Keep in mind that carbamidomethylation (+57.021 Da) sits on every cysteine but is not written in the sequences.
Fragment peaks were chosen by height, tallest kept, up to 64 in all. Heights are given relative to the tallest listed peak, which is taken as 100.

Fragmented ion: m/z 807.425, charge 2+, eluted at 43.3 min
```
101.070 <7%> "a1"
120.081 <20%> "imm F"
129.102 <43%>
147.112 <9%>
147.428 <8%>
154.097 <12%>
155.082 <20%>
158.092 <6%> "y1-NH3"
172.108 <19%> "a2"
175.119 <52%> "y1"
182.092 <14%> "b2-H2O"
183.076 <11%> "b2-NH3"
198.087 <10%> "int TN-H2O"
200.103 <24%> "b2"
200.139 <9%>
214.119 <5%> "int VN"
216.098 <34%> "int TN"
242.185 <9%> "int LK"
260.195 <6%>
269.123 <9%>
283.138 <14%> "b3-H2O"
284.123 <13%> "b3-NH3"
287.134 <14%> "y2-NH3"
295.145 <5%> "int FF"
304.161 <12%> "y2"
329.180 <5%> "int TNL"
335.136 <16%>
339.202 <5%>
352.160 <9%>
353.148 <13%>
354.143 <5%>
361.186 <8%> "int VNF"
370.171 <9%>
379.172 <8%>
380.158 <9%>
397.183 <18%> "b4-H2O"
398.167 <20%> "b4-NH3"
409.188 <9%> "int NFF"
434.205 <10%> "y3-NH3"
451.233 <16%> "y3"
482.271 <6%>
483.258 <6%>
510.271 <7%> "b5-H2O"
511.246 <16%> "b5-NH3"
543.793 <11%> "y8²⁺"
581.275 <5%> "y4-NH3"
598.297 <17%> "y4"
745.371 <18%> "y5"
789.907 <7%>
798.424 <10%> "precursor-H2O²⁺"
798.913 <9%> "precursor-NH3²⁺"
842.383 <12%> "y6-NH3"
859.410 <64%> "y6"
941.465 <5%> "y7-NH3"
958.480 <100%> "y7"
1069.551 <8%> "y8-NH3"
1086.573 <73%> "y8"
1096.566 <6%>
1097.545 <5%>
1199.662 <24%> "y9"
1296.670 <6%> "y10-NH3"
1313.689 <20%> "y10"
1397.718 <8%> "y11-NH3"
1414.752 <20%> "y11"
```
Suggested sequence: QATNLKVNFFFER 0.99
Modifications: none
Elemental formula: C75H112N20O20
Monoisotopic mass: 1612.8362 Da
Cleavages seen: 11 of 12
Observed mass: 1612.835 Da

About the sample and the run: Sample details: run type: standard. The method of fragmentation was HCD. No biological sample was used; the peptides were synthesised.